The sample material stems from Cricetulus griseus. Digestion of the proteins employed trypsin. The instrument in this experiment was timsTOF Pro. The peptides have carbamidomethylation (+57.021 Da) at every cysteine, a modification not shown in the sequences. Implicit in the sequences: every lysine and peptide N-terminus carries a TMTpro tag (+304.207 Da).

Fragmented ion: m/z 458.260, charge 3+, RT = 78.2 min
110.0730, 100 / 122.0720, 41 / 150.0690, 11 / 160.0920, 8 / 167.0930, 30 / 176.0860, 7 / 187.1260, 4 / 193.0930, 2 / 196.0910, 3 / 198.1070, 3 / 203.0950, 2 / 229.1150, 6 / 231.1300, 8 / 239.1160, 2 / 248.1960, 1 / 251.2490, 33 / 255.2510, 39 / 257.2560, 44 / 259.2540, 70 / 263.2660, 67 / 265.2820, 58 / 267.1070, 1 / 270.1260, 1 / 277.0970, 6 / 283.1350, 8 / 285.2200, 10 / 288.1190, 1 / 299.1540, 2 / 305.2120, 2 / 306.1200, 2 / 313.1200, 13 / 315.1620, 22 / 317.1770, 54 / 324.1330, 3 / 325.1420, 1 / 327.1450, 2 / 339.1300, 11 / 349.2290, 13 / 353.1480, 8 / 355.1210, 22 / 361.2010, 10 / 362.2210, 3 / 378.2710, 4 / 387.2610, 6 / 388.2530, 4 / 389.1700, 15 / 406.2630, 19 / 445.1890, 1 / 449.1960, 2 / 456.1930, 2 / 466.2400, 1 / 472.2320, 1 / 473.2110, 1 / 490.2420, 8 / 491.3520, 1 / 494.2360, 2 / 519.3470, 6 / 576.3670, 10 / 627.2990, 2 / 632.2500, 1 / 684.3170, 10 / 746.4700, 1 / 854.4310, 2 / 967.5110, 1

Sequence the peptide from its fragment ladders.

Precursor m/z 458.260, charge 3+, neutral mass 1371.758 Da.

y ions, from the C-terminus, starting at water plus a proton (19.018):
y2 361.2010: +342.1832 = a gap that fits R + W (order open)
y3 490.2420: +129.0410 = E
y4 627.2990: +137.0570 = H
y5 684.3170: +57.0180 = G
y7 854.4310: +170.1140 = a gap that fits A + V, or G + L/I (order open)
y8 967.5110: +113.0800 = L/I
Going from the last y ion to the whole peptide (MH+): 405.25 = T with the terminal +304.21

b series from the N-terminal end, starting value H+ (1.007):
b1 406.2630: +405.2557 = T with the terminal +304.21
b2 519.3470: +113.0840 = L/I
b3 576.3670: +57.0200 = G
b5 746.4700: +170.1030 = a gap that fits A + V, or G + L/I (order open)

Between the cleavages of b 576.3670 and y 684.3170, by the precursor mass: 113.09 = L/I

Sequence with mass gaps: TLGLGHE[gap 342.1832]. Mass does not tell L from I, so L stands for either.

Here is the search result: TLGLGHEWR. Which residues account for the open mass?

The gap of 342.1832 is WR, calculated 342.180.
Whole peptide: calculated 1371.758 Da, measured 1371.758.

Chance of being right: 99%
Fragment matches: immonium H (110.0730) | b1 (406.2630) | b3 (576.3670) | y2 (361.2010) | y5 (684.3170) | y3 (490.2420) | b2 (519.3470) | a1 (378.2710) | internal GHE (324.1330) | y7 (854.4310) | y4 (627.2990) | tag ion (305.2120) | internal GHE-H2O (306.1200) | y3-NH3 (473.2110) | b5 (746.4700) | y8 (967.5110) | a2 (491.3520) | y3-H2O (472.2320)